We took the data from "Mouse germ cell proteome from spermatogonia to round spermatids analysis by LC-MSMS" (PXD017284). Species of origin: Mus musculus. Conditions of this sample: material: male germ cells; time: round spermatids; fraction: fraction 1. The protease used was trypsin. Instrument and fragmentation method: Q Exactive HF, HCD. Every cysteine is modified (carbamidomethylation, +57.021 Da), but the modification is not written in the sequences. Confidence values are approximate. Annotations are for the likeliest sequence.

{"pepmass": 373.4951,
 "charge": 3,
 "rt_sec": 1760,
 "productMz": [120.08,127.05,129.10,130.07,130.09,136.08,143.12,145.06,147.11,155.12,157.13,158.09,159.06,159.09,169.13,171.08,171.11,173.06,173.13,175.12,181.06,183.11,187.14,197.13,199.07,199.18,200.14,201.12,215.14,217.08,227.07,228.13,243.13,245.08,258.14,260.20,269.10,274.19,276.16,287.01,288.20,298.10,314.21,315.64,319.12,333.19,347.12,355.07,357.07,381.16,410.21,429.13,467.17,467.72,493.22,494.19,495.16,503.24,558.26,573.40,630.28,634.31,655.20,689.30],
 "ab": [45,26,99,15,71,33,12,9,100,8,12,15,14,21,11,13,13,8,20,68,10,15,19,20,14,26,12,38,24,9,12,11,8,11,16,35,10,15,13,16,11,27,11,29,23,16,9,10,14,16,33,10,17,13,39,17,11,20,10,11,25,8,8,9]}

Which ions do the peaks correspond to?
ion	m/z
y1-18	129.10
y1-17	130.09
y1	147.11
W immonium	159.09
a2	215.14
b2	243.13
y4^2	315.64
y2	333.19
y5^2	381.16
int MHC	429.13
y3	493.22
y7-18^2	494.19
y4	630.28

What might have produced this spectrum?
LEDMHCWK
Reliability: 0.99

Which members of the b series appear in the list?
b2.

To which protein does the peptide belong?
Tektin-4 (Tekt4, Q149S1), residues 107 to 114.